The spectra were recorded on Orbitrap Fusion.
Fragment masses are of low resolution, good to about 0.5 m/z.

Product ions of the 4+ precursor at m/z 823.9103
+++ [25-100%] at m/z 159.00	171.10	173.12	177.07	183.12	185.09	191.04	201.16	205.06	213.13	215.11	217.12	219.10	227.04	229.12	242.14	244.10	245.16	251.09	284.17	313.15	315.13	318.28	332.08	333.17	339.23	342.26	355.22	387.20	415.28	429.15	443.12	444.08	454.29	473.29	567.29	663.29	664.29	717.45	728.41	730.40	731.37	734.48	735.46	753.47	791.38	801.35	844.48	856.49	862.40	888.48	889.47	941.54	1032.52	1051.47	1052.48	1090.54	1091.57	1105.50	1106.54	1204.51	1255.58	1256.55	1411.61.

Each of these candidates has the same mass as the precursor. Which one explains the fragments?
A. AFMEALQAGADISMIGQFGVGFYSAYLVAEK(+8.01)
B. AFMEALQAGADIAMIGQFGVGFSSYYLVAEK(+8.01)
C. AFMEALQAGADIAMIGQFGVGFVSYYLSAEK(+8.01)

A

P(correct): 0.99
Fragment annotation: 888.48: y(8), 1255.58: y(11), 355.22: y(3), 1051.47: y(9), 1256.55: y(11) 13C, 219.10: b(2), 191.04: a(2), 801.35: y(7), 730.40: y(6), 889.47: y(8) 13C, 791.38: b(7), 862.40: b(8), 454.29: y(4), 1052.48: y(9) 13C, 284.17: y(2), 663.29: b(6), 1411.61: y(13), 941.54: b(18)^2, 567.29: y(5), 1105.50: b(11)